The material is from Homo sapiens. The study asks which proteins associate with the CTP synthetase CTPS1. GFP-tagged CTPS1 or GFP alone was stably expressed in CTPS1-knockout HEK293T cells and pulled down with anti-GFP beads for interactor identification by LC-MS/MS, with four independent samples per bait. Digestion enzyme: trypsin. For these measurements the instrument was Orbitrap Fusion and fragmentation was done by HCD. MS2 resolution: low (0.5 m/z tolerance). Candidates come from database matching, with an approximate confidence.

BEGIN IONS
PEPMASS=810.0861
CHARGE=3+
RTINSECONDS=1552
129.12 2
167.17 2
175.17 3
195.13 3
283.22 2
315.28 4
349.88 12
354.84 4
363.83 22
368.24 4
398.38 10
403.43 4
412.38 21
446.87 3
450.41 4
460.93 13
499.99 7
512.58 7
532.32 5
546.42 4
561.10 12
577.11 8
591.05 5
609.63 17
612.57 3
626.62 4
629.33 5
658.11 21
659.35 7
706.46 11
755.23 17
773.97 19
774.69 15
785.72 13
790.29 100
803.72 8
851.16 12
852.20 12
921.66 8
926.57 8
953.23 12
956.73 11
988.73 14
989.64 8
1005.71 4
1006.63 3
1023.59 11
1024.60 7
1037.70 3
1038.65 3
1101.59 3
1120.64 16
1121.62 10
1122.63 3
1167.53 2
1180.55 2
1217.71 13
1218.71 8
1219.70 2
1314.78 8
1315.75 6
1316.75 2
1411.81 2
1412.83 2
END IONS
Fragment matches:
* 195.13 = y4^2+
* 363.83 = b6^2+
* 412.38 = b7^2+
* 460.93 = b8^2+
* 512.58 = y12^2+
* 532.32 = b4
* 561.10 = y13^2+
* 609.63 = y14^2+
* 629.33 = b5
* 658.11 = y15^2+
* 706.46 = y16^2+
* 755.23 = y17^2+
* 803.72 = y18^2+
* 926.57 = y11
* 1023.59 = y12
* 1024.60 = y12 M+1
* 1120.64 = y13
* 1121.62 = y13 M+1
* 1217.71 = y14
* 1218.71 = y14 M+1
* 1314.78 = y15
* 1315.75 = y15 M+1
* 1411.81 = y16
* 1412.83 = y16 M+1
Plausible peptides:
1. QQQM[+15.9949]PPPPPPPPPPPPAGGTGGKGK (confidence 0.99)
PTMs: oxidation on M4
Share of listed intensity explained: 43%
Bonds covered: 12 of 24
From protein: Insulin receptor substrate 4 (IRS4, O14654)
Residues the ladder does not order: Q1-M4, P15-G21, G22-K25